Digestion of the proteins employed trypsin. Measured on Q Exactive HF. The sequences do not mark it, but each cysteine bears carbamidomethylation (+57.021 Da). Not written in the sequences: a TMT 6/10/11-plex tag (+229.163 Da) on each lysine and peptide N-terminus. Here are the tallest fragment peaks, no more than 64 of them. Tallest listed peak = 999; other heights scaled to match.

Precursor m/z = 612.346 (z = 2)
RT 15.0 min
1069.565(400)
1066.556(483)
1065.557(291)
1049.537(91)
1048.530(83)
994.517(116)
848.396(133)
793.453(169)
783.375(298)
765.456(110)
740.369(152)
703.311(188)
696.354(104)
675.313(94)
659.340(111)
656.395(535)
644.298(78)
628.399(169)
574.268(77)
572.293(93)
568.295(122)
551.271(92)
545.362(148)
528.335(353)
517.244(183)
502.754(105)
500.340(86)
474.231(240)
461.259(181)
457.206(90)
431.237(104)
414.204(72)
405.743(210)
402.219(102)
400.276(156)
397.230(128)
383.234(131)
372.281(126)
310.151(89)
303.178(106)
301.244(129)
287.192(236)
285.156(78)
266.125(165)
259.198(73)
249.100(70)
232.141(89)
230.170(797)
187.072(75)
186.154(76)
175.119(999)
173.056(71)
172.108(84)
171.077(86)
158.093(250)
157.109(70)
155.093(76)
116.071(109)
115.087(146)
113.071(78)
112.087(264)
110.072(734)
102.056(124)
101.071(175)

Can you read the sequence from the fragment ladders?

At charge 2+, a precursor m/z of 612.346 gives a neutral mass of 1222.677 Da.

Stepping through the y ions from the C-terminus, beginning from water plus a proton (19.018):
y1 175.119: +156.101 = R
y2 232.141: +57.022 = G
y3 303.178: +71.037 = A
y4 431.237: +128.059 = Q
y5 568.295: +137.058 = H
y6 696.354: +128.059 = Q
Going from the last y ion to the whole peptide (MH+): 527.33 = an unresolved gap

b ladder (N-terminus first), start = proton (1.007):
b1 287.192: +286.185 = G with the terminal +229.16
b2 400.276: +113.084 = L/I
b3 528.335: +128.059 = Q
b4 656.395: +128.060 = Q
b5 793.453: +137.058 = H

The matching sequence is GLQQHQAGR, which has a calculated mass of 1222.673 Da. These steps cannot tell L from I.

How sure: firm, 99%
Fragment matches: imm Q (101.071), imm H (110.072), imm R-NH3 (112.087), y1-H2O (157.109), y1-NH3 (158.093), y1 (175.119), tag ion (230.170), y2 (232.141), a1 (259.198), QH internal (266.125), b1 (287.192), y3 (303.178), a2 (372.281), b5 2+ (397.230), b2 (400.276), y4 (431.237), b6 2+ (461.259), a3 (500.340), b3 (528.335), y5-NH3 (551.271), y5 (568.295), a4 (628.399), b4 (656.395), y6 (696.354), a5 (765.456), b5 (793.453)